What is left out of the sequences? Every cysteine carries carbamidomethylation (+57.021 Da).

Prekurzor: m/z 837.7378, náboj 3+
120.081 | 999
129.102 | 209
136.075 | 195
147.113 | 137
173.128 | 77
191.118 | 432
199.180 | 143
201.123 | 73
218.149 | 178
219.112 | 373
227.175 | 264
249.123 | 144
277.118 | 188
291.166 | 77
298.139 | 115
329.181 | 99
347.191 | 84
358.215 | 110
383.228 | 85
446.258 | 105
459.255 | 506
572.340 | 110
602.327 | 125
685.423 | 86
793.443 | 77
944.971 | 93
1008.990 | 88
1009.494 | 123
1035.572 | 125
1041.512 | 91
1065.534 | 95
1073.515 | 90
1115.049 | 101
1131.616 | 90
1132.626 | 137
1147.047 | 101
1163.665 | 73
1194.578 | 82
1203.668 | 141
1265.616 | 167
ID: no confident match
Measured neutral mass: 2510.192 Da

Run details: Experimental condition: organism: microbial mat metagenome (Epsilon- and Gammaproteobacteria); material: filamentous microbial biofilm; setting: shallow-water marine gas vent, about 3 m depth; extract: total protein, Laemmli buffer and urea, in-gel trypsin digest; method: label-free nanoLC-MS/MS, C18, Q Exactive HF, data-dependent acquisition. Proteolysis: trypsin.